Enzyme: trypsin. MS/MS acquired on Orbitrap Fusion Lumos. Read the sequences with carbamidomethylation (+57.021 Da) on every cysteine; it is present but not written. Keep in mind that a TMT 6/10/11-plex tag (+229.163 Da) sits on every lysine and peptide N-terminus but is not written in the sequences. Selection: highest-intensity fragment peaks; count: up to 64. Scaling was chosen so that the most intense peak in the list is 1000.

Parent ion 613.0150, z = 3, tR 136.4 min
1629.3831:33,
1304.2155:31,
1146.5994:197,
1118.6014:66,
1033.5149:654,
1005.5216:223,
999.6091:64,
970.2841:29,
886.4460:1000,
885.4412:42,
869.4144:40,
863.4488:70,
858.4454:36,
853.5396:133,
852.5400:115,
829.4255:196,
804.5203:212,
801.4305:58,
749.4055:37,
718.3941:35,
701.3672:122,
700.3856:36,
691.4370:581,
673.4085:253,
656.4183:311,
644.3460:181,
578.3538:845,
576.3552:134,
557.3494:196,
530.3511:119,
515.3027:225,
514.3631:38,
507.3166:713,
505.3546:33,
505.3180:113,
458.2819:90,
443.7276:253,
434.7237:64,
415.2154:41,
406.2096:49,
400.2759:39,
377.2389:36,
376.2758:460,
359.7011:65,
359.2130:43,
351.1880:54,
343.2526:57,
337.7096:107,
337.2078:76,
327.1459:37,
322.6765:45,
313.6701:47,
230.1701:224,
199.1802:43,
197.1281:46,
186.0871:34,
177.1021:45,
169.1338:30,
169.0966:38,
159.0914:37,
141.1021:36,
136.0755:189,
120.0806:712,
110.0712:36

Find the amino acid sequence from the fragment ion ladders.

The precursor, m/z 613.0150 with charge state 3+, has neutral mass 1836.023 Da.

y ladder as read from the C-terminus, with water plus a proton (19.018) as the base:
y1 376.2758: +357.2580 = K(+229.16)
y2 507.3166: +131.0408 = M
y3 578.3538: +71.0372 = A
y4 691.4370: +113.0832 = L/I
y5 804.5203: +113.0833 = L/I
End of the y ladder to MH+: 1032.51 = residues not identified by this step

b ions in order from the N-terminus, measured from a proton (1.007):
b1 343.2526: +342.2453 = L/I with the terminal +229.16
b2 400.2759: +57.0233 = G
b3 515.3027: +115.0268 = D
b4 644.3460: +129.0433 = E
b5 701.3672: +57.0212 = G
b6 829.4255: +128.0583 = Q
b7 886.4460: +57.0205 = G
b8 1033.5149: +147.0689 = F
b9 1146.5994: +113.0845 = L/I

The match is IGDEGQGFIIAMK (calculated mass 1836.022 Da). Caveat: nothing in these steps tells L from I.

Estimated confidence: 99%
Fragment ions: 120.0806 (F immonium); 186.0871 (int(GQ)); 230.1701 (intact tag); 337.7096 (y4-NH3^2+); 343.2526 (b1); 376.2758 (y1); 400.2759 (b2); 507.3166 (y2); 515.3027 (b3); 578.3538 (y3); 644.3460 (b4); 691.4370 (y4); 701.3672 (b5); 801.4305 (a6); 804.5203 (y5); 829.4255 (b6); 869.4144 (b7-NH3); 886.4460 (b7); 1005.5216 (a8); 1033.5149 (b8); 1118.6014 (a9); 1146.5994 (b9)
Probably co-isolated: EVVVPVFYPAEK/3 at m/z 612.36, with 458.2819 (b2); 505.3180 (y2); 557.3494 (b3); 576.3552 (y3); 656.4183 (b4); 673.4085 (y4); 852.5400 (b6); 999.6091 (b7)